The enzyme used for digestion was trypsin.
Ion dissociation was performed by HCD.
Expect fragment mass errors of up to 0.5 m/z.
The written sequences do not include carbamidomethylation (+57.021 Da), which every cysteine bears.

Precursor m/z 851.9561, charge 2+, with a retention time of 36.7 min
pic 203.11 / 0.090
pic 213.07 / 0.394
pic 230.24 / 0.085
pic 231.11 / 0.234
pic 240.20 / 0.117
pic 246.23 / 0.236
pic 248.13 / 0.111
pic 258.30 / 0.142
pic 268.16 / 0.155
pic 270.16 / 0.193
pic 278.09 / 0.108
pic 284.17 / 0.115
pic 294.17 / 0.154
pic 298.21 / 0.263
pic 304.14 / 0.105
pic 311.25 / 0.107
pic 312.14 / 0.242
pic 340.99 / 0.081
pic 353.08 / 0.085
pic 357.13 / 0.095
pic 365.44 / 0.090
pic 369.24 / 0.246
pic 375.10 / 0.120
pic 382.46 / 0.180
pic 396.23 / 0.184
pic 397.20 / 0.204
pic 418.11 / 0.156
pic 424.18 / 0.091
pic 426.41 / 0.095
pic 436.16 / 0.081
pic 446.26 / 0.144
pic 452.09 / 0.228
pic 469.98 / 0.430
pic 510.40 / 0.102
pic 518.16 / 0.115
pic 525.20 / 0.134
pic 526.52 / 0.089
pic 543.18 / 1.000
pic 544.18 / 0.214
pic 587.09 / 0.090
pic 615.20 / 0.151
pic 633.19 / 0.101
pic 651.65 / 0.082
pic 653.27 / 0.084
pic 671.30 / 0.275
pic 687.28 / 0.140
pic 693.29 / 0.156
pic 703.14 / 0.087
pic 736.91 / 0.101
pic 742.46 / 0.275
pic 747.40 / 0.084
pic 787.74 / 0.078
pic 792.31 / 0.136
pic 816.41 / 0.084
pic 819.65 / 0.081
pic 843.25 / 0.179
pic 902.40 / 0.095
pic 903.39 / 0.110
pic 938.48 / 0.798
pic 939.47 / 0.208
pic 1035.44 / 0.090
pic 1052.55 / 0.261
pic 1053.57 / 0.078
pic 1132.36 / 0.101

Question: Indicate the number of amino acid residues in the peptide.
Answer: 16 amino acid residues.

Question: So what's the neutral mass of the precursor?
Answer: 1701.898 Da. Working: subtract the proton mass 1.00728 from the m/z, then multiply by 2.

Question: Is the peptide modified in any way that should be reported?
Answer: Nope.

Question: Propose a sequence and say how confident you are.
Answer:
1. ETVGTYNPVAKPAEVK, firm

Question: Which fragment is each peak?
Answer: y2 = 246.23 | y3 = 375.10 | y4 = 446.26 | y5 = 543.18 | y6 = 671.30 | y7 = 742.46 | y9 = 938.48 | y9++ = 469.98 | y10 = 1052.55 | y13++ = 687.28 | y14++ = 736.91 | y15++ = 787.74 | b2 = 231.11 | y3-H2O = 357.13 | b2-H2O = 213.07 | b3-H2O = 312.14 | b4-H2O = 369.24 | b6-H2O = 633.19 | b7-H2O = 747.40 | a2 = 203.11 | y5 isotope = 544.18 | y9 isotope = 939.47 | y10 isotope = 1053.57

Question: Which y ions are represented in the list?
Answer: y2, y3, y4, y5, y6, y7, y9, y10, y13, y14 and y15.

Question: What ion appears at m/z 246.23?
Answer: m/z 246.23 is labelled y2, which refers to the last 2 residues (VK), charge 1+.